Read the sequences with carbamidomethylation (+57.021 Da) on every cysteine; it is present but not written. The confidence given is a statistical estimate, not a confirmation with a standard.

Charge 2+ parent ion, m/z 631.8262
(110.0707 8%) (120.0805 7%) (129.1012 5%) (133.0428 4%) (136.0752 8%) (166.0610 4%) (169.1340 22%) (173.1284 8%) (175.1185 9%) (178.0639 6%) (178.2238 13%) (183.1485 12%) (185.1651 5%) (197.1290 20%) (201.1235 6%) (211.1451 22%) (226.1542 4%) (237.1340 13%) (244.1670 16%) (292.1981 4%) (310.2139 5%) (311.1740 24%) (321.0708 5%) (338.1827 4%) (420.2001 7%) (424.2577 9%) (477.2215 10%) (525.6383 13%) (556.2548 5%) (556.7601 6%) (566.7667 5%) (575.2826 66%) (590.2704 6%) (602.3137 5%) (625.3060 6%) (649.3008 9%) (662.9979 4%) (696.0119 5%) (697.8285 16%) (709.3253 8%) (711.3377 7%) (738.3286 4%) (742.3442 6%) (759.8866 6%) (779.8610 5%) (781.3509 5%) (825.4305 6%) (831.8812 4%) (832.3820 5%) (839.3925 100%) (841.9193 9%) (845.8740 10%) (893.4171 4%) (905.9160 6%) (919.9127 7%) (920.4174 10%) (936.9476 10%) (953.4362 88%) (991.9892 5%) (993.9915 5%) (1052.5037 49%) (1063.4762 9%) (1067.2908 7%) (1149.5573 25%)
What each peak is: 839.3925 is y6, 953.4362 is y7, 575.2826 is y9(2+), 1052.5037 is y8, 1149.5573 is y9, 311.1740 is internal-PVN, 169.1340 is internal-PV-CO, 211.1451 is b2, 197.1290 is internal-PV, 183.1485 is a2, 477.2215 is y7(2+), 424.2577 is b4, 175.1185 is y1, 136.0752 is immonium Y, 420.2001 is y6(2+), 742.3442 is y5, 310.2139 is b3, 566.7667 is y9-NH3(2+), 133.0428 is immonium C(cam), 338.1827 is y2
Interpretation: IPVNPMCIYR
ID confidence: very high, 99%
Alternative assignments: n/a
Modifications: only the fixed ones
Chemical formula: C56H91N15O14S2
Precursor mass error: +5.3 ppm
Explained intensity: 61%
Bonds covered: 7 of 9
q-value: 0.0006
Organism: Bos taurus
Measured neutral mass: 1261.638 Da
Order not fixed by the main ion series: M6-I8

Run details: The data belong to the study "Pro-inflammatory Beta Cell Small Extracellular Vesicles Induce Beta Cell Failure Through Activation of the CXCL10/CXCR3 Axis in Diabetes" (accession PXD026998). The sample originates from Mus musculus. Recorded for this sample: strain: MIN6; material: small extracellular vesicles from beta cells; treatment: pro-inflammatory cytokines. The digest was prepared with trypsin. Note that the data were acquired on Orbitrap Fusion Lumos with HCD fragmentation.